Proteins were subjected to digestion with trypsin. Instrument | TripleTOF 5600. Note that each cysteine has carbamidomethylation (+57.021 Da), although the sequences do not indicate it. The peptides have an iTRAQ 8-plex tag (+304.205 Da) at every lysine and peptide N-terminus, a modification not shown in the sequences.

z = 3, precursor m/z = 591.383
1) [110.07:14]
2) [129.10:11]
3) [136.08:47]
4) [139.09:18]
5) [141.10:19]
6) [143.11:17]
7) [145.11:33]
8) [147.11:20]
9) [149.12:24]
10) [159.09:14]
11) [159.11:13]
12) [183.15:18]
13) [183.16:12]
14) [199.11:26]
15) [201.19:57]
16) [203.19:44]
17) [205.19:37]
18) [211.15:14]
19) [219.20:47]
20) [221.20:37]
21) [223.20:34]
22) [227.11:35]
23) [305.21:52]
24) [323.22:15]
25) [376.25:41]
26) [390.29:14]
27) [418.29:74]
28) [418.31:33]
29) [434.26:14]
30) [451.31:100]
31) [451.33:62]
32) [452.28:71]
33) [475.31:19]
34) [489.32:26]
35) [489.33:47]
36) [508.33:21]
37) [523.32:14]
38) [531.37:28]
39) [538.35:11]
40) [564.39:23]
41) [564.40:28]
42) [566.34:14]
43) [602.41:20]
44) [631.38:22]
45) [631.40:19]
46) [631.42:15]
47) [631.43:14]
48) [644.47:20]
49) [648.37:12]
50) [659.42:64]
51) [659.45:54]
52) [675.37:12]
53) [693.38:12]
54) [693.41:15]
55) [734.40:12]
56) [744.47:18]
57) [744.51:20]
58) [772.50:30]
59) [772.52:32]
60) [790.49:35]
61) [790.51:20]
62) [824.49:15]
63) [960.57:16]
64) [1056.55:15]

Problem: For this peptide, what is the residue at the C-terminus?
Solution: Residue: lysine (K).

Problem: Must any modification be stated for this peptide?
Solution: No, nothing to report.

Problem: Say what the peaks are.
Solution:
  451.33 y_1
  564.40 y_2
  790.49 y_4
  418.29 b_1
  489.33 b_2
  602.41 b_3
  659.45 b_4
  772.52 b_5
  772.50 y_4-H2O
  390.29 a_1
  305.21 whole tag

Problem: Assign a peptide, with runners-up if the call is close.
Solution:
1. IALGIPLPEIK (99%)

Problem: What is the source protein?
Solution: carbamoyl-phosphate synthase (ammonia) (CPS1, A0ABI7Z2X9), residues 754 to 764.

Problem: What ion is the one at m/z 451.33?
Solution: It is y_1 at m/z 451.33: the last residue (K), charge 1+.